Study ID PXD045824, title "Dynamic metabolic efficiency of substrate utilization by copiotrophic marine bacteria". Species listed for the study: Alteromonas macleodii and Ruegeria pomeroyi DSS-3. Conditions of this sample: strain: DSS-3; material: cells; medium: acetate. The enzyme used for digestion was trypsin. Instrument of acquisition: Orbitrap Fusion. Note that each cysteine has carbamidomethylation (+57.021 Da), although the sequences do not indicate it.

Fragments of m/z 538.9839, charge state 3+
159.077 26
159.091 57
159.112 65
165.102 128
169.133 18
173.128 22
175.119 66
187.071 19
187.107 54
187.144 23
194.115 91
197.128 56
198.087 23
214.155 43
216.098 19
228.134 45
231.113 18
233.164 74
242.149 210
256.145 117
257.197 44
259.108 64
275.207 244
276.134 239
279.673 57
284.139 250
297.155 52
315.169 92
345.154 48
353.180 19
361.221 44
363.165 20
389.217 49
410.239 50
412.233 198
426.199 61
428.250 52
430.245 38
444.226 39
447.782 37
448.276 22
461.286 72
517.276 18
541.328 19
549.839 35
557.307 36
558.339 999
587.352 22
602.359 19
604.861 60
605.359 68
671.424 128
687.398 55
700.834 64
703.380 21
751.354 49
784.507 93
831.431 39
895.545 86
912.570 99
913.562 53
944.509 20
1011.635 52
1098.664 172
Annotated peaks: 275.21 (y2) | 461.29 (y3) | 558.34 (y4) | 279.67 (y4²⁺) | 671.42 (y5) | 784.51 (y6) | 912.57 (y7) | 1011.64 (y8) | 1098.66 (y9) | 549.84 (y9²⁺) | 687.40 (y11²⁺) | 242.15 (b3) | 389.22 (b4) | 517.28 (b5) | 703.38 (b7) | 831.43 (b8) | 944.51 (b9) | 257.20 (y2-H2O) | 895.55 (y7-NH3) | 448.28 (y7-NH3²⁺) | 541.33 (y9-NH3²⁺) | 604.86 (y10-H2O²⁺) | 605.36 (y10-NH3²⁺) | 214.16 (a3) | 361.22 (a4) | 159.11 (int(SV-CO)) | 187.11 (int(SV)) | 198.09 (int(QS-H2O)) | 216.10 (int(QS)) | 228.13 (int(VQ)) | 256.15 (int(PW-CO)) | 276.13 (int(FQ)) | 284.14 (int(PW)) | 297.16 (int(QSV-H2O)) | 315.17 (int(QSV)) | 345.15 (int(FQS-H2O)) | 363.17 (int(FQS)) | 412.23 (int(PWK)) | 428.25 (int(SVQL)) | 159.09 (W immonium)
ID: AGLFQSVQLIPWKK - almost certain, 99%
Molecular formula: C78H123N19O18
Calculated monoisotopic mass: 1613.9293 Da
Error: +0.3 ppm
Bond coverage: 10 of 13
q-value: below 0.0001
Protein match: YCII-related domain protein (SPO3856, Q5LLR5)
Protein positions: 73-86
Neutral mass: 1613.930 Da